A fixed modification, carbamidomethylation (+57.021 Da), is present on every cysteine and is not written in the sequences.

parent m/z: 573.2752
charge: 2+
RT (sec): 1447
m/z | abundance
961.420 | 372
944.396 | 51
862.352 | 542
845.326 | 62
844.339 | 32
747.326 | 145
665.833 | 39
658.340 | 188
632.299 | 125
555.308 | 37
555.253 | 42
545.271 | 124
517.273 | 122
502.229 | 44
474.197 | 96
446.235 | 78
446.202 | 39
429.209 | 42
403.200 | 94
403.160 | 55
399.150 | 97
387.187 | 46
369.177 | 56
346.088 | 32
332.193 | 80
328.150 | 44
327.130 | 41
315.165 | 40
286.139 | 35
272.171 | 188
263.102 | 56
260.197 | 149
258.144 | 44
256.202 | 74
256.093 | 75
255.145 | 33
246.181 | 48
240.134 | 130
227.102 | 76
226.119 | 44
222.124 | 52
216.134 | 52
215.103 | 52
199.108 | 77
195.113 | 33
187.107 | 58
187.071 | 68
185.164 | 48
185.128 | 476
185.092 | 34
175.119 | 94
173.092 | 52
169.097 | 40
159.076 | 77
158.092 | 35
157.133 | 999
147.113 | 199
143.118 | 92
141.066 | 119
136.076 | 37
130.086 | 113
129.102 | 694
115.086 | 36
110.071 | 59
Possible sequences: {"AIVDDDANNAK": 0.99}
Mods: none; Calculated monoisotopic mass: 1144.5360 Da; Error: -0.2 ppm; Backbone bonds with an ion: 8 of 10; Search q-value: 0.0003; Protein: CD81 antigen (CD81, Q3ZCD0); Protein positions: 134-144; Species: Bos taurus; Neutral mass: 1144.536 Da; Order not shown by the fragments: A1-I2, N9-A10
Ion assignments:
129.102  y1-H2O
130.086  y1-NH3
147.113  y1
157.133  a2
159.076  internal-DA-CO
185.128  b2
187.071  internal-DA
187.107  internal-VD-CO
215.103  internal-VD
256.202  a3
315.165  y3-NH3
332.193  y3
346.088  internal-DDD
429.209  y4-NH3
446.235  y4
517.273  y5
632.299  y6
747.326  y7
844.339  y8-H2O
845.326  y8-NH3
862.352  y8
944.396  y9-NH3
961.420  y9

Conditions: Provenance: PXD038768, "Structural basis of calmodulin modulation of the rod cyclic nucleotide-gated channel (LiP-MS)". Organism: Bos taurus. Experimental condition: material: rod outer segment membranes. Enzymatic digestion was performed using trypsin. MS instrument: Orbitrap Exploris 480 | fragmentation: HCD.